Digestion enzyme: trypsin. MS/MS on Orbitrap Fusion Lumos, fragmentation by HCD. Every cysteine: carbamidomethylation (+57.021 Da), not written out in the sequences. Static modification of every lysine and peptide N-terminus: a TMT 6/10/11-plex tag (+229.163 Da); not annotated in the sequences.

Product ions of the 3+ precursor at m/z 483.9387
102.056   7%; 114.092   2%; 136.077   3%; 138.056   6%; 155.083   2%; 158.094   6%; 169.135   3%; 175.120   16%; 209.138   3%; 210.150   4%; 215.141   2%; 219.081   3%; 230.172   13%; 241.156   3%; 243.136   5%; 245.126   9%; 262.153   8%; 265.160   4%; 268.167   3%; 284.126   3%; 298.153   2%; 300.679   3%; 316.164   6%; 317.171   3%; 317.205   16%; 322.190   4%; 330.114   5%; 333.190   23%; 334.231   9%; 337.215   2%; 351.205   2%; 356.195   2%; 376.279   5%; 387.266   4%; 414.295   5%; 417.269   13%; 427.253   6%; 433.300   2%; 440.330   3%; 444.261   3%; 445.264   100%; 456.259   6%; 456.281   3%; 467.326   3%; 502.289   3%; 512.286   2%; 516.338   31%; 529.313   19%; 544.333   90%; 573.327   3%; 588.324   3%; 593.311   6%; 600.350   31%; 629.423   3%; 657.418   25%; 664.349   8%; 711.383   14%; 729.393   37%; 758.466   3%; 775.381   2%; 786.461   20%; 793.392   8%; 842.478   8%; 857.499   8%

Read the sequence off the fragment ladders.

The precursor's neutral mass is 1448.794 Da, given m/z 483.9387 and charge 3+.

We read the y series from the C-terminus, starting from water plus a proton (19.018):
y1 175.120: +156.102 = R
y2 262.153: +87.033 = S
y3 333.190: +71.037 = A
y5 593.311: +260.121 = maybe L/I + M(+15.99), or P + Y; order not shown
y6 664.349: +71.038 = A
y7 793.392: +129.043 = E
Delta mass, final y ion to intact peptide (MH+): 656.41 = a gap, not read here

b ladder from the N-terminus, baseline proton = 1.007:
b1 317.205: +316.198 = S with the terminal +229.16
b2 445.264: +128.059 = Q
b3 544.333: +99.069 = V
b4 657.418: +113.085 = L/I
b5 786.461: +129.043 = E
b6 857.499: +71.038 = A

That gives SQVLEA[gap 260.121]ASR; these steps do not settle the rest. Each L may be isoleucine.

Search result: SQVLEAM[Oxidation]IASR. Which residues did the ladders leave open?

260.121 = M[Oxidation]I (calculated 260.119)
The whole peptide comes to 1448.786 Da, against 1448.794 measured.

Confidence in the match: high, 99%
Fragment assignments: [(102.056, "immonium E"), (158.094, "y1-NH3"), (175.120, "y1"), (215.141, "int LE-CO"), (219.081, "int AM[Oxidation]"), (230.172, "whole tag"), (243.136, "int LE"), (245.126, "y2-NH3"), (262.153, "y2"), (316.164, "y3-NH3"), (317.205, "b1"), (333.190, "y3"), (417.269, "a2"), (427.253, "b2-H2O"), (445.264, "b2"), (516.338, "a3"), (529.313, "y5-CH4SO"), (544.333, "b3"), (593.311, "y5"), (600.350, "y6-CH4SO"), (629.423, "a4"), (657.418, "b4"), (664.349, "y6"), (729.393, "y7-CH4SO"), (758.466, "a5"), (775.381, "y7-H2O"), (786.461, "b5"), (793.392, "y7"), (842.478, "y8-CH4SO"), (857.499, "b6")]